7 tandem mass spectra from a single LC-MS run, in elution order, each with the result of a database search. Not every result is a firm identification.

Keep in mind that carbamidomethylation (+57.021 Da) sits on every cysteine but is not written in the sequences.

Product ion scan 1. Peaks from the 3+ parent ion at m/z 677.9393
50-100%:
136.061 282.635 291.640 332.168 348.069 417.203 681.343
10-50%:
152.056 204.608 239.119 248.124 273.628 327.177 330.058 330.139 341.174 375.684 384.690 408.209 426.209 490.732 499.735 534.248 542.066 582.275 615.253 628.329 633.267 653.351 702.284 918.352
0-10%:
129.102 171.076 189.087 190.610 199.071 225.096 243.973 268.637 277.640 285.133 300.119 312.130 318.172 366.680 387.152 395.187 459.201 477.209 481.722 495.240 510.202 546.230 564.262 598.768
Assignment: RGGHSSVST[Phospho]ESESSSFHSS [speculative]; else RGGHSSVSTES[Phospho]ESSSFHSS [speculative]; else RGGHSSVS[Phospho]TESESSSFHSS [speculative]; else RGGHSSVSTESESSS[Phospho]FHSS [speculative]
Same sequence; the site is what is uncertain.
Observed mass: 2030.796 Da
Assigned peaks (best match): b6-H2O++ 282.635 | b6++ 291.640 | b7 681.343 | b7-H2O++ 332.168 | b8-H2O++ 375.684 | b7++ 341.174 | b9-H3PO4++ 426.209 | b10-H3PO4++ 490.732 | b6 582.275 | b8++ 384.690 | b4 408.209 | y3 330.139 | b11-H3PO4++ 534.248 | y6-H2O 633.267 | b5++ 248.124 | b5-H2O++ 239.119 | b4++ 204.608 | b6-H2O 564.262 | b12-H3PO4++ 598.768 | y5-H2O 546.230 | y4 477.209 | y4-H2O 459.201 | b5 495.240 | y3-H2O 312.130 | internal HS 225.096 | internal FH 285.133

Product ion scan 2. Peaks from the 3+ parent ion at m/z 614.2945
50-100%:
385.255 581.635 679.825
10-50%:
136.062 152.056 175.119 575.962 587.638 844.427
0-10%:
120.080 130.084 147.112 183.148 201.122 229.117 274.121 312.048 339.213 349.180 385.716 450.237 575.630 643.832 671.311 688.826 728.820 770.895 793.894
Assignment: RIS[Phospho]YVQDENRDPIR [firm]
PTMs: phosphorylation on S3 | Chemical formula: C74H122N25O28P | Monoisotopic mass: 1839.8629 Da | Precursor mass error: -0.7 ppm | Explained intensity: 71% | Observed mass: 1839.862 Da
Assigned peaks: b11-H3PO4++ 679.825 | precursor-H3PO4+++ 581.635 | y3 385.255 | y1 175.119 | b7-H3PO4 844.427 | y7++ 450.237 | b11++ 728.820 | y6++ 385.716 | y13-H3PO4++ 793.894 | b3-H3PO4 339.213

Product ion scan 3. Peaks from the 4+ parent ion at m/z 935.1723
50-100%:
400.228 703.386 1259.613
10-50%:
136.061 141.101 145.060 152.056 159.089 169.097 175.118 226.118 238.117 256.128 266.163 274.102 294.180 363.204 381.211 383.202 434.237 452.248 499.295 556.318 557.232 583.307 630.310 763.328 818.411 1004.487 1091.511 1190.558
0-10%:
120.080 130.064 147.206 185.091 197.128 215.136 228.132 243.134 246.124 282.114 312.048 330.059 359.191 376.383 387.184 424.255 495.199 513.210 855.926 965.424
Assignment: SGEIPSEQHPGASAS[Phospho]PPCASPPVSAPASWDFGVPQR [tentative]; else SGEIPSEQHPGASASPPCAS[Phospho]PPVSAPASWDFGVPQR [speculative]; else SGEIPSEQHPGAS[Phospho]ASPPCASPPVSAPASWDFGVPQR [speculative]
Same sequence; the site is what is uncertain.
Observed mass: 3736.660 Da
Assigned peaks (best match): y3 400.228 | y11 1259.613 | y6 703.386 | y7 818.411 | b3 274.102 | y5 556.318 | y11++ 630.310 | y9 1091.511 | imm(W) 159.089 | y8 1004.487 | internal PASWD 557.232 | y3-NH3 383.202 | y1 175.118 | internal AP 169.097 | internal PPVSA 452.248 | internal PPV 294.180 | y4 499.295 | internal SPPV 381.211 | internal ASP-H2O 238.117 | internal ASP 256.128 | internal AP-CO 141.101 | b2 145.060 | internal PQ 226.118 | imm(F) 120.080 | b9 965.424 | y16++ 855.926 | internal PV 197.128 | internal PPCAS 513.210 | b4 387.184 | internal PS 185.091 | a4 359.191 | internal EI 243.134 | internal EI-CO 215.136

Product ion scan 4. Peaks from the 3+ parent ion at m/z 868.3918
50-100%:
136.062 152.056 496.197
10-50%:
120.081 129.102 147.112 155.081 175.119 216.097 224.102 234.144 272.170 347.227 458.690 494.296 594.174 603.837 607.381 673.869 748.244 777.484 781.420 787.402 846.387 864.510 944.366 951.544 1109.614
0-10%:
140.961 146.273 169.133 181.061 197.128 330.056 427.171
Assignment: SMAHS[Phospho]PGPVSQAS[Phospho]PGTSSAVLFLSK [good]
PTMs: phosphorylation on S5 and phosphorylation on S13 | Chemical formula: C106H173N29O41P2S | Monoisotopic mass: 2602.1540 Da | Precursor mass error: -0.2 ppm | Explained intensity: 64% | Observed mass: 2602.154 Da
Assigned peaks: b5-H3PO4 496.197 | y9 951.544 | y2 234.144 | b9 944.366 | y3 347.227 | y5 607.381 | y4 494.296 | y8 864.510 | y1-H2O 129.102 | y11 1109.614 | b9-H3PO4 846.387 | y12++ 603.837 | imm(F) 120.081 | b7 748.244 | internal SQ 216.097 | y7 777.484 | y14-H3PO4++ 673.869 | internal PG 155.081 | y1 147.112 | b5 594.174 | b4 427.171 | internal PV-CO 169.133 | internal PV 197.128

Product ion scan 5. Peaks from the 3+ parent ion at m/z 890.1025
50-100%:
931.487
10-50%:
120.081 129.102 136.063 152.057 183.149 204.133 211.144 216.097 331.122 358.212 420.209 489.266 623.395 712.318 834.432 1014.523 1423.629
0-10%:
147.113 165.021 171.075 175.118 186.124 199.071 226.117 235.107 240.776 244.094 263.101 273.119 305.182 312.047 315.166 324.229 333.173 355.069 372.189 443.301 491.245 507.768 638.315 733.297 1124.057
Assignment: IPLFNTDVDNLEGKT[Phospho]PPVFASEGK [good]
PTMs: phosphorylation on T15 | Chemical formula: C117H183N28O41P | Monoisotopic mass: 2667.2833 Da | Precursor mass error: +0.9 ppm | Explained intensity: 69% | Observed mass: 2667.286 Da
Assigned peaks: y9 931.487 | a2 183.149 | y1-H2O 129.102 | b2 211.144 | imm(F) 120.081 | y10-H3PO4 1014.523 | internal NT 216.097 | y2 204.133 | internal NTD 331.122 | y4 420.209 | y8 834.432 | internal PLF 358.212 | y6 638.315 | y2-H2O 186.124 | y10-H3PO4++ 507.768 | y21-H3PO4++ 1124.057 | y3-H2O 315.166 | y5 491.245 | b3 324.229 | y3 333.173 | y1 147.113

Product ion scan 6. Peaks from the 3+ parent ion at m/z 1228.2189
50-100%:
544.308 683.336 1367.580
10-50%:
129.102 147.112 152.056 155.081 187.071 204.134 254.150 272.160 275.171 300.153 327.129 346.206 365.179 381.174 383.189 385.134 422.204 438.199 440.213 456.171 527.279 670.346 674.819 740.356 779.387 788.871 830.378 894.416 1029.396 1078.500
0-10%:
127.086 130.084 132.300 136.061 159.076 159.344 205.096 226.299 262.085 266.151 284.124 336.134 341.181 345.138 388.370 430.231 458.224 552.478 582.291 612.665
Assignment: EGITGPPADSSKPIGPDDAIDALSSDFTCGS[Phospho]PTAAGK [good]
PTMs: phosphorylation on S31 | Chemical formula: C152H241N40O62PS | Monoisotopic mass: 3681.6393 Da | Precursor mass error: -1.2 ppm | Explained intensity: 70% | Observed mass: 3681.635 Da
Assigned peaks: y6 544.308 | y14-H3PO4 1367.580 | y2 204.134 | b2 187.071 | b19-H2O++ 894.416 | y3 275.171 | internal PPAD 381.174 | y8-H3PO4 670.346 | y6-NH3 527.279 | y1-H2O 129.102 | y10 1029.396 | y11-H3PO4 1078.500 | y4 346.206 | b3 300.153 | a3 272.160 | b4-H2O 383.189 | y9-H3PO4 830.378 | internal GPDD 385.134 | b5-H2O 440.213 | y9-NH3++ 456.171 | internal GP 155.081 | y1 147.112 | internal PPA 266.151 | internal PTAA 341.181 | y5-NH3 430.231 | a2 159.076 | y1-NH3 130.084 | internal PAD 284.124 | b5 458.224 | internal TC 262.085 | internal GP-CO 127.086

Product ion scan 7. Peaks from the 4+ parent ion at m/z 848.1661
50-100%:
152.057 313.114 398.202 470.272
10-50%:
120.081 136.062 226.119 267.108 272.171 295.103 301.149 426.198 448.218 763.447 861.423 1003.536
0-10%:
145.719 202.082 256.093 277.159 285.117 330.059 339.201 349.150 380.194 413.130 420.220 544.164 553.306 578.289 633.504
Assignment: [Gln->pyro-Glu]-QGSGLFSNVLISGHGPGAHPQLPLT[Phospho]PLT[Phospho]PTPR [speculative]; else [Gln->pyro-Glu]-QGSGLFSNVLIS[Phospho]GHGPGAHPQLPLTPLT[Phospho]PTPR [speculative]; else [Gln->pyro-Glu]-QGSGLFS[Phospho]NVLISGHGPGAHPQLPLTPLT[Phospho]PTPR [speculative]
Same sequence; the site is what is uncertain.
Observed mass: 3388.635 Da
Assigned peaks (best match): b4 313.114 | a5 398.202 | y4 470.272 | y7-H3PO4 763.447 | b5 426.198 | y7 861.423 | b4-H2O 295.103 | internal SNV 301.149 | imm(F) 120.081 | y2 272.171 | internal PQ 226.119 | internal FSNV 448.218 | internal FSN 349.150 | y5-H3PO4 553.306 | b3 256.093 | y5-H3PO4++ 277.159 | internal PQL 339.201 | internal SN 202.082 | a4 285.117

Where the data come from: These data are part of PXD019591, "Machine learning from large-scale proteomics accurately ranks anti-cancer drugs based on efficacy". The origin of the sample is Homo sapiens. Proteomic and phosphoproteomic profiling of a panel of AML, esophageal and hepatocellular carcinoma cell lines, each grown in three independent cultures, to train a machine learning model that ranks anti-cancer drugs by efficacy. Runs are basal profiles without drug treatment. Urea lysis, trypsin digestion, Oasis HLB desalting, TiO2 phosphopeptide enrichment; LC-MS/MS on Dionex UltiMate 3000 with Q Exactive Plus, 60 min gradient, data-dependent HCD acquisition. Recorded for this sample: material: cancer cell line. The proteins underwent trypsin digestion. The instrument was Q Exactive Plus.